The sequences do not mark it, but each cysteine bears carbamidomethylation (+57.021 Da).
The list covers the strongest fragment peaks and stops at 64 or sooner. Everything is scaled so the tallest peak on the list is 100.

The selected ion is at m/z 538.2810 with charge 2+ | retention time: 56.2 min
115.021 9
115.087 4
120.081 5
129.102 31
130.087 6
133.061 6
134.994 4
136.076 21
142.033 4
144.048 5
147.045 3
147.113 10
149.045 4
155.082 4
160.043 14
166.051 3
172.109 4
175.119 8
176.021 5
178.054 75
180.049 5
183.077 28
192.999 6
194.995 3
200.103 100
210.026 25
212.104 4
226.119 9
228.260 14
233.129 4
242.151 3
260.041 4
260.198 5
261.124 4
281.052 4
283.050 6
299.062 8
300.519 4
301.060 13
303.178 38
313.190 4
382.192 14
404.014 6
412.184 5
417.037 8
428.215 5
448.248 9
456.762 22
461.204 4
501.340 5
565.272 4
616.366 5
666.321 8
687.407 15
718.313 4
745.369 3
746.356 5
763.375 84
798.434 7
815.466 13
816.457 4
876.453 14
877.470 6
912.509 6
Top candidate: AQIPTFDQR
Est. probability: 99%
PTMs: none | Chemical formula: C47H74N14O15 | Precursor error: +1.5 ppm | Intensity explained: 42% | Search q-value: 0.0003 | Neutral mass: 1074.547 Da | Order not fixed by the main ion series: A1-Q2, F6-D7
Interpreted peaks:
115.021 9 ?
115.087 4 ?
120.081 5 Imm-F
129.102 31 ?
130.087 6 ?
133.061 6 ?
134.994 4 ?
136.076 21 ?
142.033 4 ?
144.048 5 ?
147.045 3 ?
147.113 10 ?
149.045 4 ?
155.082 4 ?
160.043 14 ?
166.051 3 ?
172.109 4 a2
175.119 8 y1
176.021 5 ?
178.054 75 ?
180.049 5 ?
183.077 28 b2-NH3
192.999 6 ?
194.995 3 ?
200.103 100 b2
210.026 25 ?
212.104 4 ?
226.119 9 ?
228.260 14 ?
233.129 4 ?
242.151 3 int(QI)
260.041 4 ?
260.198 5 ?
261.124 4 ?
281.052 4 ?
283.050 6 ?
299.062 8 ?
300.519 4 ?
301.060 13 ?
303.178 38 y2
313.190 4 b3
382.192 14 y6++
404.014 6 ?
412.184 5 ?
417.037 8 ?
428.215 5 ?
448.248 9 ?
456.762 22 ?
461.204 4 int(PTFD)
501.340 5 ?
565.272 4 y4
616.366 5 ?
666.321 8 y5
687.407 15 ?
718.313 4 ?
745.369 3 y6-H2O
746.356 5 ?
763.375 84 y6
798.434 7 ?
815.466 13 ?
816.457 4 ?
876.453 14 y7
877.470 6 ?
912.509 6 ?

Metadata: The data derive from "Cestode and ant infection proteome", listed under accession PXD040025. The sample was obtained from Temnothorax nylanderi. The protease here was trypsin. Acquisition details: instrument Q Exactive HF, fragmentation HCD.